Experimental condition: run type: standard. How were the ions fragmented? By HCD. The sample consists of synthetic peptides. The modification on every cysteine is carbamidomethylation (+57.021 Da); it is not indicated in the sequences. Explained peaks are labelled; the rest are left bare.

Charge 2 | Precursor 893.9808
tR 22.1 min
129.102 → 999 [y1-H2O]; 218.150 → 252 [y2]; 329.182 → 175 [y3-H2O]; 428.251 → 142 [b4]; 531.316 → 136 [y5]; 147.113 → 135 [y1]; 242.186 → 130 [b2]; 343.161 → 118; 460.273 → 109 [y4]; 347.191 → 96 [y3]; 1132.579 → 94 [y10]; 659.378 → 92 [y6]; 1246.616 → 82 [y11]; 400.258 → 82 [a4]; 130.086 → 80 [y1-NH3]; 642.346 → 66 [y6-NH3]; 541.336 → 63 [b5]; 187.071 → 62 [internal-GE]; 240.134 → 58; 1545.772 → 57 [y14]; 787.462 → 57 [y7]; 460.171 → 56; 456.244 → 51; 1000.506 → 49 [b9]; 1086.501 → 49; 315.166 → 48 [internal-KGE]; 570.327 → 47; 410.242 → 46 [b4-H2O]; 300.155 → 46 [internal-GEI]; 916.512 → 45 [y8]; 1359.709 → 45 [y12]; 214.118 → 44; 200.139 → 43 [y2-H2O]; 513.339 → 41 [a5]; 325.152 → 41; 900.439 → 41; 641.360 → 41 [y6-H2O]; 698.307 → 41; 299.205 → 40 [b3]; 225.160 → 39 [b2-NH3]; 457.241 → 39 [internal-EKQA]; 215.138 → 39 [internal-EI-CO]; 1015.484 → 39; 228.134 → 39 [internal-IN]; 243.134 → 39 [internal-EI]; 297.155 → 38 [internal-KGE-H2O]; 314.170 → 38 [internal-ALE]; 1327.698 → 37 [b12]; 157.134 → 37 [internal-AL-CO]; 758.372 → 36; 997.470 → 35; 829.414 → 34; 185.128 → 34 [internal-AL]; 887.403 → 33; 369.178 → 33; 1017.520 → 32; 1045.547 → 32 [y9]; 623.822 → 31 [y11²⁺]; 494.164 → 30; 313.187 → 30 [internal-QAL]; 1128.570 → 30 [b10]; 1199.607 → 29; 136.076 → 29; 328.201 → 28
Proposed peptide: LKGEINSEEKQALEAK
How sure: very high, 99%
Formula: C76H131N21O28
Calculated mass: 1785.9472 Da
Bond coverage: 14 of 15
Precursor neutral mass: 1785.947 Da